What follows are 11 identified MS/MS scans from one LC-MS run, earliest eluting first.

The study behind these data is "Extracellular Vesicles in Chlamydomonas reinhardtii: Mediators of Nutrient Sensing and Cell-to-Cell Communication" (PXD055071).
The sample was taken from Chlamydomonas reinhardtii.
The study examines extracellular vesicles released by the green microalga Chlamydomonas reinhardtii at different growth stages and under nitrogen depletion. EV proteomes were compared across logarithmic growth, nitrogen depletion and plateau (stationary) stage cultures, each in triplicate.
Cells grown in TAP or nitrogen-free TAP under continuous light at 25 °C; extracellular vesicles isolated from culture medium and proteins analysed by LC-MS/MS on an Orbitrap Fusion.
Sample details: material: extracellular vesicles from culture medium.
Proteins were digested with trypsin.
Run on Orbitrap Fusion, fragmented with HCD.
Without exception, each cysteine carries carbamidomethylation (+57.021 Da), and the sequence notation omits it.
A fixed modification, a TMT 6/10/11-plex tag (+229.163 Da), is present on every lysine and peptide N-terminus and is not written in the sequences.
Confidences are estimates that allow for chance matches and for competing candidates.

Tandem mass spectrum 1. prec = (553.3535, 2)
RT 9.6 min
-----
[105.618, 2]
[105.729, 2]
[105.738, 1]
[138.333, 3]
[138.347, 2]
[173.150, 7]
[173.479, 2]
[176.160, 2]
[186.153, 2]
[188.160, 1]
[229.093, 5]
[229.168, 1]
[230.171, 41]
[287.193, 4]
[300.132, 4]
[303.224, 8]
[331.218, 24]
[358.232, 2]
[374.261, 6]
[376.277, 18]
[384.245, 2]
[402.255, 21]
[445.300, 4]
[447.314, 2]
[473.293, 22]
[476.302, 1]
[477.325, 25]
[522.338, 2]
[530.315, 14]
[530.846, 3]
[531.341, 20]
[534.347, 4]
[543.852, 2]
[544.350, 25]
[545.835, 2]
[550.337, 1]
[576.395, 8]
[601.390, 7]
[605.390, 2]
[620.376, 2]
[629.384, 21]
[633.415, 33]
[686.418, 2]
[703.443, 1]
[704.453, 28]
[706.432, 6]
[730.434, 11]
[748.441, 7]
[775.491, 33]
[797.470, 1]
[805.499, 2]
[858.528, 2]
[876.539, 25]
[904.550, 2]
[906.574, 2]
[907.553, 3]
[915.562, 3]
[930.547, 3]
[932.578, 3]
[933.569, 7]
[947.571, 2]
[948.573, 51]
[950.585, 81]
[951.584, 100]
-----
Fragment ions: [(230.171, "cleaved tag"), (303.224, "a1"), (331.218, "b1"), (374.261, "a2"), (376.277, "y1"), (384.245, "b2-H2O"), (402.255, "b2"), (445.300, "a3"), (473.293, "b3"), (477.325, "y2"), (530.315, "b4"), (544.350, "precursor-H2O++"), (576.395, "y3"), (601.390, "a5"), (629.384, "b5"), (633.415, "y4"), (704.453, "y5"), (730.434, "b6"), (775.491, "y6")]
Sequence: TAAGVTK (confident)
Error: +1.4 ppm; Intensity explained: 48%; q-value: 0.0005

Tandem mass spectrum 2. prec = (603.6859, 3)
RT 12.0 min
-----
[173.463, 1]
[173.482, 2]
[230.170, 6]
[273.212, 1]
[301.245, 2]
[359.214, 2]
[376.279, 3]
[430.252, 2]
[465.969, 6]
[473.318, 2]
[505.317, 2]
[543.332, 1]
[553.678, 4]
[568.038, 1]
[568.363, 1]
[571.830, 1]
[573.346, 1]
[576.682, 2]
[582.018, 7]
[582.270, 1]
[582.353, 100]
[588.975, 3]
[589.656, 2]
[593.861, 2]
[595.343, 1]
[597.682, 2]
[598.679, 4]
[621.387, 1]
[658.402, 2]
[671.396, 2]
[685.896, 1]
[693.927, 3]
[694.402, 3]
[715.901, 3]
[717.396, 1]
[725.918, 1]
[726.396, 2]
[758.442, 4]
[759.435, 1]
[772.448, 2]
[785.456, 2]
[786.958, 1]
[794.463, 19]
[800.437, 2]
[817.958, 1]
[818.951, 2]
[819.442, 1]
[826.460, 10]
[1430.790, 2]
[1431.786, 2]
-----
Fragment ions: [(230.170, "cleaved tag"), (359.214, "b1"), (376.279, "y1"), (430.252, "b2"), (505.317, "y2"), (543.332, "b3"), (582.353, "precursor-CH4SO+++"), (597.682, "precursor-H2O+++"), (671.396, "b4"), (693.927, "y8-CH4SO++"), (717.396, "b8++"), (725.918, "y8++"), (772.448, "a5"), (800.437, "b5")]
Sequence: EALQEM(ox)KEK (fairly confident)
Error: +2.0 ppm; Intensity explained: 56%; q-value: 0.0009

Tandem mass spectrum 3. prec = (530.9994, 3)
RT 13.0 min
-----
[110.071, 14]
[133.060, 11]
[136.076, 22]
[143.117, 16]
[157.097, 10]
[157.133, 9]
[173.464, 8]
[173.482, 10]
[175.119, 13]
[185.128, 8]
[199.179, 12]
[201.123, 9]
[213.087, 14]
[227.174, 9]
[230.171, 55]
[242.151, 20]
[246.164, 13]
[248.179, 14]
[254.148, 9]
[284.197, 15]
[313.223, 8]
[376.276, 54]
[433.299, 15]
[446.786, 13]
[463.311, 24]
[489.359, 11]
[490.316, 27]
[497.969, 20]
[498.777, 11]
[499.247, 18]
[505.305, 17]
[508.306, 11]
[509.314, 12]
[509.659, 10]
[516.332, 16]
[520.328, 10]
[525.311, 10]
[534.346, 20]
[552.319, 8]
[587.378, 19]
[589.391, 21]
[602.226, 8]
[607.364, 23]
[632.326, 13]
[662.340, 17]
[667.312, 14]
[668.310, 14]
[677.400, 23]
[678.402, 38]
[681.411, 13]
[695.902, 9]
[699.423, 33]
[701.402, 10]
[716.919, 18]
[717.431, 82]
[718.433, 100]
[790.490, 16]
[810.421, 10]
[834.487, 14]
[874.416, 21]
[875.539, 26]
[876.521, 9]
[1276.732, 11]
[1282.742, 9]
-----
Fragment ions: [(136.076, "imm(Y)"), (230.171, "cleaved tag"), (376.276, "y1"), (446.786, "b4++"), (520.328, "y5-NH3++"), (681.411, "y4-H2O"), (699.423, "y4"), (875.539, "b4-NH3")]
Sequence: AYAKPPEK (fairly confident)
Error: +0.9 ppm; Intensity explained: 19%; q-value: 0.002

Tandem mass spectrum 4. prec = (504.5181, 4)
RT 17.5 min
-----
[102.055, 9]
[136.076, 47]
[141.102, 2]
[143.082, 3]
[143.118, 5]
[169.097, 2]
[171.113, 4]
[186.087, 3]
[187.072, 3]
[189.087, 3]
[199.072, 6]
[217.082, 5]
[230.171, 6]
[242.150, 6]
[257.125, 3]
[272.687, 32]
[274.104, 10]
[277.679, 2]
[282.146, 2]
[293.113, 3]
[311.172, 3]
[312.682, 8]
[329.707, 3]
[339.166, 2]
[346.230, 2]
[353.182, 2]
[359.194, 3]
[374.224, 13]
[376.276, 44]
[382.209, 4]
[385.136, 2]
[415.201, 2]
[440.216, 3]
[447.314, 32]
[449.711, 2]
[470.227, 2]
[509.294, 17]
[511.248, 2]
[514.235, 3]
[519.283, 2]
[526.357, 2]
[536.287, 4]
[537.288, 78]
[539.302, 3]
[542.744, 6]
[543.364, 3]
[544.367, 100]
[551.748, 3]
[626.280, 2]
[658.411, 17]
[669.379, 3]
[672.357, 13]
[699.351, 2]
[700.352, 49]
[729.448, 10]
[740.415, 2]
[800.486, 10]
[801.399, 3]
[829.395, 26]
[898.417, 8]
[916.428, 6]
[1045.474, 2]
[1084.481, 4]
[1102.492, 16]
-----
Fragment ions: [(102.055, "imm(E)"), (136.076, "imm(Y)"), (141.102, "int. PA-CO"), (143.082, "int. AA"), (143.118, "int. GI-CO"), (169.097, "int. PA"), (171.113, "int. GI"), (186.087, "int. AN"), (187.072, "int. EG"), (189.087, "int. ES-CO"), (199.072, "int. ES-H2O"), (217.082, "int. ES"), (230.171, "cleaved tag"), (242.150, "int. GIA"), (257.125, "int. AAN"), (272.687, "y3++"), (274.104, "int. SEG"), (293.113, "int. YE"), (329.707, "y4++"), (346.230, "a2"), (374.224, "b2"), (376.276, "y1"), (447.314, "y2"), (509.294, "a3"), (519.283, "b3-H2O"), (526.357, "y3-H2O"), (537.288, "b3"), (544.367, "y3"), (658.411, "y4"), (672.357, "precursor+++"), (700.352, "b4"), (729.448, "y5"), (800.486, "y6"), (801.399, "a5"), (829.395, "b5"), (898.417, "b6-H2O"), (916.428, "b6"), (1045.474, "b7"), (1084.481, "b8-H2O"), (1102.492, "b8")]
Sequence: GSYYESEGIAANPAK (confident)
Error: +1.0 ppm; Intensity explained: 90%; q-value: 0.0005

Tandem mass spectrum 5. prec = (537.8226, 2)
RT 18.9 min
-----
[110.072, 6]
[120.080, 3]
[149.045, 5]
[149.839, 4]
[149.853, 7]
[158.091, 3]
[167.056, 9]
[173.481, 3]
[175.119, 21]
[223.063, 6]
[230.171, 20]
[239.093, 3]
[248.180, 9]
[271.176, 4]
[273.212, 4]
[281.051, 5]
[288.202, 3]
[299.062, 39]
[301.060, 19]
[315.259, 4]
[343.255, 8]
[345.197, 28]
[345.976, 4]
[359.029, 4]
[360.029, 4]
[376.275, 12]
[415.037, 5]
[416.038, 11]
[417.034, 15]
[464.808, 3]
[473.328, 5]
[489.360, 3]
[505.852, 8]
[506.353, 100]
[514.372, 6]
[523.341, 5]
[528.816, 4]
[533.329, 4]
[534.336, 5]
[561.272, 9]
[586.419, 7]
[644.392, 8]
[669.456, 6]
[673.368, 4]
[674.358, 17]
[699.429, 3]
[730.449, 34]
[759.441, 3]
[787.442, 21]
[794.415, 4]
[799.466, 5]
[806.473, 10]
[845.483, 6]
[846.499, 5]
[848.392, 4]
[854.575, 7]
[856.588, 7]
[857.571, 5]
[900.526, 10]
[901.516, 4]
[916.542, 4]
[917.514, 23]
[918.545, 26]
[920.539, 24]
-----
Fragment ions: [(158.091, "y1-NH3"), (175.119, "y1"), (230.171, "cleaved tag"), (271.176, "y2-NH3"), (288.202, "y2"), (345.197, "b1"), (514.372, "y4"), (528.816, "precursor-H2O++"), (561.272, "b3"), (674.358, "b4"), (730.449, "y6"), (759.441, "a5"), (787.442, "b5"), (900.526, "b6")]
Sequence: DSELLLR (fairly confident)
Error: +2.1 ppm; Intensity explained: 27%; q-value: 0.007

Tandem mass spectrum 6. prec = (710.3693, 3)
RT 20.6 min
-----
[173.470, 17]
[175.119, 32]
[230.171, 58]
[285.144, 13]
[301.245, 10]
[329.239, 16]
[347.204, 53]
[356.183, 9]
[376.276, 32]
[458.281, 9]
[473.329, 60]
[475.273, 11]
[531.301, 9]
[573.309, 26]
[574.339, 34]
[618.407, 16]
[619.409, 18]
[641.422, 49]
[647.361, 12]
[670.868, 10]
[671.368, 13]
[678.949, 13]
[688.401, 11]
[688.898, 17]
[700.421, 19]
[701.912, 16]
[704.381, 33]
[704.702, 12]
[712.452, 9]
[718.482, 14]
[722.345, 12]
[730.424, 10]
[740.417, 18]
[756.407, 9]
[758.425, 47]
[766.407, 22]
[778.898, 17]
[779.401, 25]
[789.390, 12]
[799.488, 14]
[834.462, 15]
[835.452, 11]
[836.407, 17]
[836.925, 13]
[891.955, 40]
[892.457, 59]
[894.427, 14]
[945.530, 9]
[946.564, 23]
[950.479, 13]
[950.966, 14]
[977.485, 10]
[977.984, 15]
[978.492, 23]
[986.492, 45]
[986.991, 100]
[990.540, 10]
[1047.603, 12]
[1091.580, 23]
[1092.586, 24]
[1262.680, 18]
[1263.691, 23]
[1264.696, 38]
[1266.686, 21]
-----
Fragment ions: [(175.119, "y1"), (230.171, "cleaved tag"), (347.204, "y3"), (458.281, "b2"), (573.309, "b3"), (647.361, "b7++"), (670.868, "y9++"), (671.368, "y9++ isotope"), (704.381, "b8++"), (704.702, "precursor-NH3+++"), (722.345, "y6"), (778.898, "y11++"), (779.401, "y11++ isotope"), (789.390, "b5"), (836.407, "y12++"), (891.955, "b11++"), (892.457, "b11++ isotope"), (977.984, "b13++"), (978.492, "b13++ isotope")]
Sequence: LDDSEFKNPYDTAR (confident)
Error: +0.9 ppm; Intensity explained: 34%; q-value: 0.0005

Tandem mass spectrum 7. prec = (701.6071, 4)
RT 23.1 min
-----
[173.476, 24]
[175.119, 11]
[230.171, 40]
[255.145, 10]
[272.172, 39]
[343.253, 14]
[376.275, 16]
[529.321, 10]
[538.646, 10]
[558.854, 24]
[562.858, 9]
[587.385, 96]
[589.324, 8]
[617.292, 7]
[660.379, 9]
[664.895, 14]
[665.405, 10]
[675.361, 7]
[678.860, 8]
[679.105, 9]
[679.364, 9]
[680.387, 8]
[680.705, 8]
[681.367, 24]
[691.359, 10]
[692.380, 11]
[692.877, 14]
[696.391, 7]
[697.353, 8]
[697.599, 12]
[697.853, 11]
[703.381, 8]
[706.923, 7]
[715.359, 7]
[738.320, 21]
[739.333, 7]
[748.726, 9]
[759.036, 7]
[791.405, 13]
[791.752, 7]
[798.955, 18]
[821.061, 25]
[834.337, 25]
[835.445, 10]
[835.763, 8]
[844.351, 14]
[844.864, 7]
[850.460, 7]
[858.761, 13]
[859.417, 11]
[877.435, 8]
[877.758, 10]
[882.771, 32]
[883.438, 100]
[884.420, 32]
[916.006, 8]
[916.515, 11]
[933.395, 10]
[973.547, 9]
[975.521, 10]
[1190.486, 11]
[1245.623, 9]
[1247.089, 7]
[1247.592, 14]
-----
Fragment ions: [(175.119, "y1"), (230.171, "cleaved tag"), (255.145, "y2-NH3"), (272.172, "y2"), (343.253, "b1"), (538.646, "b9+++"), (558.854, "b5++"), (617.292, "y5"), (660.379, "b3"), (664.895, "b7++"), (697.353, "precursor-NH3++++"), (697.599, "precursor-NH3++++ isotope"), (697.853, "precursor-NH3++++ 2nd isotope"), (715.359, "y16+++"), (738.320, "y12++"), (748.726, "b15+++"), (759.036, "y17+++"), (791.405, "b16+++"), (798.955, "b9-NH3++"), (821.061, "y18+++"), (834.337, "y7"), (844.351, "y14++"), (933.395, "y8"), (1190.486, "y10")]
Sequence: LWMVKPDREPCVGCGQCPR (confident)
Error: +1.3 ppm; Intensity explained: 37%; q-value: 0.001

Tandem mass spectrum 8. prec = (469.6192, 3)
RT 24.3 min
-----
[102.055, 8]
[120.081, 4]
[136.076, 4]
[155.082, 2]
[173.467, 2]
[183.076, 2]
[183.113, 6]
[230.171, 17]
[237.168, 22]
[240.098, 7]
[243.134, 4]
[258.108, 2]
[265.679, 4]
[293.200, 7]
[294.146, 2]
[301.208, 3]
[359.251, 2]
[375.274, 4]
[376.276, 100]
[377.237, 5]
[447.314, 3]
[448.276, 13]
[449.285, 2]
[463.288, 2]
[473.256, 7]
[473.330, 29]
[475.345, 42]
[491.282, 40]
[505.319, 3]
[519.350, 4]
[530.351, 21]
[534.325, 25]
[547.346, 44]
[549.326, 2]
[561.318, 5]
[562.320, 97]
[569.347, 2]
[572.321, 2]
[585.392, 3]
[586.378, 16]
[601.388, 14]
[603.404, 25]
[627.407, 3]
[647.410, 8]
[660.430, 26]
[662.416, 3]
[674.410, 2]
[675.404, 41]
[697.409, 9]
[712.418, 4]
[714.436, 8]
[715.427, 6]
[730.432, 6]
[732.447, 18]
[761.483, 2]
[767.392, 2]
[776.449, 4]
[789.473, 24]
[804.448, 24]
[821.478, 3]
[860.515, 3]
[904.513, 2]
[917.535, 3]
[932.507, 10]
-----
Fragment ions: [(102.055, "imm(E)"), (120.081, "imm(F)"), (230.171, "cleaved tag"), (240.098, "int. EQ-H2O"), (243.134, "int. LE"), (258.108, "int. EQ"), (359.251, "y1-NH3"), (376.276, "y1"), (377.237, "b1"), (463.288, "a2"), (475.345, "y2"), (491.282, "b2"), (534.325, "a3"), (562.320, "b3"), (585.392, "y3-H2O"), (586.378, "y3-NH3"), (603.404, "y3"), (647.410, "a4"), (675.404, "b4"), (714.436, "y4-H2O"), (732.447, "y4"), (776.449, "a5"), (804.448, "b5"), (904.513, "a6"), (932.507, "b6")]
Sequence: FNALEQVK (confident)
Error: +1.6 ppm; Intensity explained: 63%; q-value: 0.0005

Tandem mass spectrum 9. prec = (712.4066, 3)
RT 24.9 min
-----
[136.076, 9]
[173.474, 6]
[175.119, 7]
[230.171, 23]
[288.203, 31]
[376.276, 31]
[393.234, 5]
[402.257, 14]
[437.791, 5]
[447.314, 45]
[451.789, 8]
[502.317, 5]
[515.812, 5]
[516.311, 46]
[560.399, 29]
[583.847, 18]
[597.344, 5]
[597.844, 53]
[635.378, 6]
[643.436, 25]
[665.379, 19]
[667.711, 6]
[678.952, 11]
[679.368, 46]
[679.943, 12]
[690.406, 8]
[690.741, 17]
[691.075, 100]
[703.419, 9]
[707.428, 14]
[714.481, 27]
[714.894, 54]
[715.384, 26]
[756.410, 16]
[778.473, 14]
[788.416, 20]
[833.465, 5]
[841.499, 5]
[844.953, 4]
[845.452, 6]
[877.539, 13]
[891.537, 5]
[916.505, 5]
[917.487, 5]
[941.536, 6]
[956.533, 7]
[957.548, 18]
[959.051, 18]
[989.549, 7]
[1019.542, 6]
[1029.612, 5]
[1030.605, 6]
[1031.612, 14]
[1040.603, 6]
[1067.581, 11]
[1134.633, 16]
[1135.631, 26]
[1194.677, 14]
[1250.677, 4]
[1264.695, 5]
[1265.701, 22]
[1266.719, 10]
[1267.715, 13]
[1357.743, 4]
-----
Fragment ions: [(136.076, "imm(Y)"), (230.171, "cleaved tag"), (376.276, "y1"), (402.257, "b3++"), (447.314, "y2"), (451.789, "b4++"), (516.311, "b5++"), (560.399, "y3"), (597.844, "b6++"), (643.436, "y4-CH4SO"), (679.368, "b7++"), (690.406, "y4-NH3"), (691.075, "precursor-CH4SO+++"), (707.428, "y4"), (714.894, "b8++"), (778.473, "y5"), (788.416, "b9++"), (844.953, "b10++"), (845.452, "b10++ isotope"), (877.539, "y6-CH4SO"), (941.536, "y6"), (1031.612, "b5"), (1040.603, "y7-CH4SO"), (1194.677, "b6"), (1357.743, "b7")]
Sequence: KSEVEYYAM(ox)LAK (confident)
Error: +1.3 ppm; Intensity explained: 58%; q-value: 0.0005

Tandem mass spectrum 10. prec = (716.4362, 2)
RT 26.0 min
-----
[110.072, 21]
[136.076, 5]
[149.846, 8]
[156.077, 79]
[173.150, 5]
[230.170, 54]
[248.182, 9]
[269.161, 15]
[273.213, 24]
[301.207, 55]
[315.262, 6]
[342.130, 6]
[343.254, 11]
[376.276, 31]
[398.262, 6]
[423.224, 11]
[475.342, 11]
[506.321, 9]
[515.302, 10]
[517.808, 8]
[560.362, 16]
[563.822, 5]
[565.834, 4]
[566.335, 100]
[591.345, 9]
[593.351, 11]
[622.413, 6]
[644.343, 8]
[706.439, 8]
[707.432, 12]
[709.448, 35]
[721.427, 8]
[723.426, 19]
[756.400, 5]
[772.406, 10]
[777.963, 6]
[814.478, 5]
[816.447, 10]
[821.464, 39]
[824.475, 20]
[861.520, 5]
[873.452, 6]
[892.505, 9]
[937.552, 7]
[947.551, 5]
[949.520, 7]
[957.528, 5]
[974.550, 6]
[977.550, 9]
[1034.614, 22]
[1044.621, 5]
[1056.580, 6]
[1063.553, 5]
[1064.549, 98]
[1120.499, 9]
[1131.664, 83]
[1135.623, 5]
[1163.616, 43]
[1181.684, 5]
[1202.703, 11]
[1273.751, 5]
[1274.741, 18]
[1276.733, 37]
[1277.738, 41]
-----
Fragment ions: [(230.170, "cleaved tag"), (273.213, "a1"), (301.207, "b1"), (376.276, "y1"), (398.262, "b2"), (423.224, "int. PPID"), (475.342, "y2"), (517.808, "y7++"), (566.335, "y8++"), (622.413, "y3"), (707.432, "precursor-H2O++"), (709.448, "y4"), (723.426, "b5"), (824.475, "y5"), (937.552, "y6"), (957.528, "b7"), (1034.614, "y7"), (1131.664, "y8")]
Sequence: APPIDSFVK (confident)
Error: +2.8 ppm; Intensity explained: 43%; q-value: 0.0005

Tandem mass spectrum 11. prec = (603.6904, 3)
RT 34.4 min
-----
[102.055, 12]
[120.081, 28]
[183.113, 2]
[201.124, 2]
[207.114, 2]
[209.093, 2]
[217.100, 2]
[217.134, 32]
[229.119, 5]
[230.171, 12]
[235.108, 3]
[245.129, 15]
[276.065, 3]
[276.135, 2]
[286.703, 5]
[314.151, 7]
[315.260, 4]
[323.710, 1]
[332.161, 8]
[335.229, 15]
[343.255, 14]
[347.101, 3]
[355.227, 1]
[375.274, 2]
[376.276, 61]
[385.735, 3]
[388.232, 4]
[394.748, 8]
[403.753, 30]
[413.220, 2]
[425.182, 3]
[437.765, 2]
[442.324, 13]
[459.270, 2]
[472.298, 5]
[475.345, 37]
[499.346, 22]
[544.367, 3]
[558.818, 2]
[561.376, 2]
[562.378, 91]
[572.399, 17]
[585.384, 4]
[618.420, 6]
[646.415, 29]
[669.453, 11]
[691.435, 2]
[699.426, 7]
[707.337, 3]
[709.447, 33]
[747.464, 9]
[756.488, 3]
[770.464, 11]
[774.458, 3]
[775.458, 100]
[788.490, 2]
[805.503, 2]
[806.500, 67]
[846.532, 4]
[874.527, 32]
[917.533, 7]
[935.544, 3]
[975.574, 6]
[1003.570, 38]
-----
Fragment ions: [(102.055, "imm(E)"), (120.081, "imm(F)"), (201.124, "int. EV-CO"), (207.114, "int. FS-CO"), (217.134, "int. PF-CO"), (229.119, "int. EV"), (230.171, "cleaved tag"), (235.108, "int. FS"), (245.129, "int. PF"), (314.151, "int. PFS-H2O"), (315.260, "a1"), (332.161, "int. PFS"), (343.255, "b1"), (355.227, "y4++"), (376.276, "y1"), (394.748, "y5-H2O++"), (403.753, "y5++"), (442.324, "b2"), (459.270, "y6-H2O++"), (475.345, "y2"), (499.346, "b3"), (544.367, "y3-H2O"), (562.378, "y3"), (618.420, "a4"), (646.415, "b4"), (691.435, "y4-H2O"), (709.447, "y4"), (747.464, "a5"), (775.458, "b5"), (788.490, "y5-H2O"), (806.500, "y5"), (846.532, "a6"), (874.527, "b6"), (917.533, "y6-H2O"), (935.544, "y6"), (975.574, "a7"), (1003.570, "b7")]
Sequence: IVGFEVEPFSVK (confident)
Error: +0.2 ppm; Intensity explained: 86%; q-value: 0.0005